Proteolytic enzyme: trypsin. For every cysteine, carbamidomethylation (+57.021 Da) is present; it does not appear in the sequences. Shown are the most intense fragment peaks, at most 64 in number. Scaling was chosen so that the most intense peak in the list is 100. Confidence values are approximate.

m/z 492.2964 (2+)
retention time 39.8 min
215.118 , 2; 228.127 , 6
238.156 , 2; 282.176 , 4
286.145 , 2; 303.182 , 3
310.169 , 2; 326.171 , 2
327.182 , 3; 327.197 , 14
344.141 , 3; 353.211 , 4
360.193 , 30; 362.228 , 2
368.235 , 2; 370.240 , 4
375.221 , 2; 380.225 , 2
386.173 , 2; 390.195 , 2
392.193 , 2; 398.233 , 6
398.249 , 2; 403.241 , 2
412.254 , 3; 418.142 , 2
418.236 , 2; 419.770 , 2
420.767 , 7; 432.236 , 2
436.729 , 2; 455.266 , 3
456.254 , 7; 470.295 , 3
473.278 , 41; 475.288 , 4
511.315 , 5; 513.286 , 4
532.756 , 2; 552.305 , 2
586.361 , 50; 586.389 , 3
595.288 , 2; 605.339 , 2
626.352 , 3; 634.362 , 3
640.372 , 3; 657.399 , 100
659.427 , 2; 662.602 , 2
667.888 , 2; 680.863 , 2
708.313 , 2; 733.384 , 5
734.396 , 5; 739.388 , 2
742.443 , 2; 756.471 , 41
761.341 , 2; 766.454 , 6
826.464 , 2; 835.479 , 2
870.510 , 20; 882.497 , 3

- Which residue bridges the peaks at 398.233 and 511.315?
  They sit 113.082 apart, and that matches leucine or isoleucine (L/I) (residue mass 113.084).

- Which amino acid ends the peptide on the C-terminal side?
  R, that is, arginine.

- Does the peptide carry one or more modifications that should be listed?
  No, there is none to report.

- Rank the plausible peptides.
  INVAILGAGR (0.99)

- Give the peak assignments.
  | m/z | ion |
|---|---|
| 215.12 | y2-17 |
| 286.15 | y3-17 |
| 303.18 | y3 |
| 310.17 | b3-17 |
| 327.20 | b3 |
| 360.19 | y4 |
| 370.24 | a4 |
| 380.23 | b4-18 |
| 398.23 | b4 |
| 456.25 | y5-17 |
| 473.28 | y5 |
| 511.32 | b5 |
| 586.36 | y6 |
| 640.37 | y7-17 |
| 657.40 | y7 |
| 756.47 | y8 |
| 870.51 | y9 |